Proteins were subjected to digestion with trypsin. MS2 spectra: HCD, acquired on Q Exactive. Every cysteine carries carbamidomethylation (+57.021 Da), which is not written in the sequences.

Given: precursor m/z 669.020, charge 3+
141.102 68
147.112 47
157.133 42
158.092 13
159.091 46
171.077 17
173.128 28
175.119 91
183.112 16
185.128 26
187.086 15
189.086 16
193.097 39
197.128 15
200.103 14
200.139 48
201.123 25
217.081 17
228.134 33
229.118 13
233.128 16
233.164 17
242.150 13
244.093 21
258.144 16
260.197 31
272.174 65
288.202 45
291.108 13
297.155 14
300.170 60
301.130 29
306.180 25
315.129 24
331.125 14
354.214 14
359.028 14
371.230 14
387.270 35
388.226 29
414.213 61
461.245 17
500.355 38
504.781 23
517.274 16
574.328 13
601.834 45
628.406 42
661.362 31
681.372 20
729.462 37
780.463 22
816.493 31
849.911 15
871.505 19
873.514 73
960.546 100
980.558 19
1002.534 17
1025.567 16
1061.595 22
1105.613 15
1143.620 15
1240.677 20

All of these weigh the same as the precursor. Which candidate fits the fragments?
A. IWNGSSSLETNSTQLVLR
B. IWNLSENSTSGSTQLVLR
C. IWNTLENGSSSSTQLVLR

B, sequence IWNLSENSTSGSTQLVLR.

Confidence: 99%
Fragment assignments: y(9) 960.546 | y(1) 175.119 | y(8) 873.514 | a(2) 272.174 | b(3) 414.213 | b(2) 300.170 | int. NL-CO 200.139 | immonium W 159.091 | y(2) 288.202 | y(4) 500.355 | y(6) 729.462 | y(3) 387.270 | int. NL 228.134 | y(7) 816.493 | int. WN 301.130 | int. LS-CO 173.128 | int. LS 201.123 | y(10) 1061.595 | int. EN 244.093 | int. ST-H2O 171.077 | int. SE 217.081 | int. ST 189.086 | int. LS-H2O 183.112 | int. SEN 331.125 | y(1)-NH3 158.092 | int. QL 242.150